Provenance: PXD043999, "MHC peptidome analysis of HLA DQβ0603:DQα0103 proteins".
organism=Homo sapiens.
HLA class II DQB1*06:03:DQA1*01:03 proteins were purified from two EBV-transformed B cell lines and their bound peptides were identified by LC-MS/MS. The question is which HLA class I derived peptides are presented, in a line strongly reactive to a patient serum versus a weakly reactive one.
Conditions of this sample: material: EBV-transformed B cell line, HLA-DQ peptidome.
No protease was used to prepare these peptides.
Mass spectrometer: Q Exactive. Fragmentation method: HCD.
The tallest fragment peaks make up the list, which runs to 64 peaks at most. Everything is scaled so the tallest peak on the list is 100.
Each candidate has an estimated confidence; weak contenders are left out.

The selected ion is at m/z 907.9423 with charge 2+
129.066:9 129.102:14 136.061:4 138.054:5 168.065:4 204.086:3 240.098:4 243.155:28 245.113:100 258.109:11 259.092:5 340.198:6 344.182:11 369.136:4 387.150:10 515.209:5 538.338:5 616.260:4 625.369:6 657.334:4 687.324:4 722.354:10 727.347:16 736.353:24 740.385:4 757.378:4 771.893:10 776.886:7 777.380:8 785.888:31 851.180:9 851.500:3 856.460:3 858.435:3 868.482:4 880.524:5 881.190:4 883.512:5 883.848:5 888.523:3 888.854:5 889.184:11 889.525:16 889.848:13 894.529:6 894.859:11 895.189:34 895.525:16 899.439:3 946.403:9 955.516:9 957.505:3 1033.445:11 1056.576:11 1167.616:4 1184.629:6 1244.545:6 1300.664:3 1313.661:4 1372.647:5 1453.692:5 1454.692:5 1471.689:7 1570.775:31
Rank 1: GAEEQTSKDSPNKVVPE (confidence 99%)
Modified residues: none
Chemical formula: C75H123N21O31
Theoretical neutral mass: 1813.8694 Da
Protein's organism: Homo sapiens
Precursor neutral mass: 1813.870 Da
Residues the ladder does not order: G1-A2, S7-D9, P11-N12, P16-E17
Fragment assignments: 245.113 -> y(2), 344.182 -> y(3), 1300.664 -> y(12), 129.066 -> b(2), 258.109 -> b(3), 387.150 -> b(4), 515.209 -> b(5), 616.260 -> b(6), 946.403 -> b(9), 1033.445 -> b(10), 1244.545 -> b(12), 1372.647 -> b(13), 1471.689 -> b(14), 736.353 -> b(14)(2+), 1570.775 -> b(15), 785.888 -> b(15)(2+), 240.098 -> b(3)-H2O, 369.136 -> b(4)-H2O, 1453.692 -> b(14)-H2O, 1454.692 -> b(14)-NH3, 727.347 -> b(14)-H2O(2+), 776.886 -> b(15)-H2O(2+), 777.380 -> b(15)-NH3(2+), 899.439 -> precursor-NH3(2+), 259.092 -> internal-EE, 340.198 -> internal-PNK, 538.338 -> internal-PNKVV